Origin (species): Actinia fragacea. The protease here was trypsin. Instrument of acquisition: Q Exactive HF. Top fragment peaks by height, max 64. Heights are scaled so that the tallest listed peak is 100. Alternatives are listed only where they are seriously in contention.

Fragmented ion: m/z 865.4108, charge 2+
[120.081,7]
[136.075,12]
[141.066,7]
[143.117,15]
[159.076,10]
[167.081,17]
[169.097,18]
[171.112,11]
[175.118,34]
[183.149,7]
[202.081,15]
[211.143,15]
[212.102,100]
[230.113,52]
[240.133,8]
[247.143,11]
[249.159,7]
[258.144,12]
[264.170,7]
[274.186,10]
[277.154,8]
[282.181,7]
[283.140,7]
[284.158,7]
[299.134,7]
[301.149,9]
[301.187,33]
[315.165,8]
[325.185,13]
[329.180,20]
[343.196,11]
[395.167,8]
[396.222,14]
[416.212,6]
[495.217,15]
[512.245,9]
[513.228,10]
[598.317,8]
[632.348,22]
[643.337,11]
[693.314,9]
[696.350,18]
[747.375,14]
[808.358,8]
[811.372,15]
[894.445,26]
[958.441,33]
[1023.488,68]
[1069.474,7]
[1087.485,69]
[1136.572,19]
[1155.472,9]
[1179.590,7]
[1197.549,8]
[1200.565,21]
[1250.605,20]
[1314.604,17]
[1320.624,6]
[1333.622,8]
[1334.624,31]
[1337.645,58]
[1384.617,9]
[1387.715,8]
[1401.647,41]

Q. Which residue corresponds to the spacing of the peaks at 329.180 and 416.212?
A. Taking the difference yields 87.032, in agreement with serine (S), residue mass 87.032.

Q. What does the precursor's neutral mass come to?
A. 1728.807 Da, which is the difference m/z − 1.00728 multiplied by 2.

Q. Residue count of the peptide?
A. The peptide is 15 residues long.

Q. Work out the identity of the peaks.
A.
ion	m/z
y1 +R	175.118
y2 +V	274.186
y5 +QM[Oxidation]F	696.350
y6 +D	811.372
y7 +F	958.441
y8 +E	1087.485
y9 +I	1200.565
y10 +N	1314.604
y11 +S	1401.647
b2 +AS	159.076
b3 +A	230.113
b4 +V	329.180
b5 +S	416.212
b7 +NI	643.337
y5-CH4SO	632.348
y6-CH4SO	747.375
y7-CH4SO	894.445
y8-CH4SO	1023.488
y8-H2O	1069.474
y9-CH4SO	1136.572
y10-CH4SO	1250.605
y11-CH4SO	1337.645
y11-NH3	1384.617
b2-H2O	141.066
b3-H2O	212.102
b6-H2O	512.245
b6-NH3	513.228
a4	301.187
AV-CO internal	143.117
AV internal	171.112
SN internal	202.081
SAV-H2O internal	240.133
FV internal	247.143
SAV internal	258.144
VSN-H2O internal	283.140
VSN internal	301.149
SNI internal	315.165
imm F	120.081

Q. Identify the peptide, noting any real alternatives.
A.
  ASAVSNIEFDQM[Oxidation]FVR	confident, 99%

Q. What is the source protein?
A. Uncharacterized protein LOC116296163 isoform X1 (LOC116296163, A0A6P8I4Z4, Actinia tenebrosa), residues 682 to 696.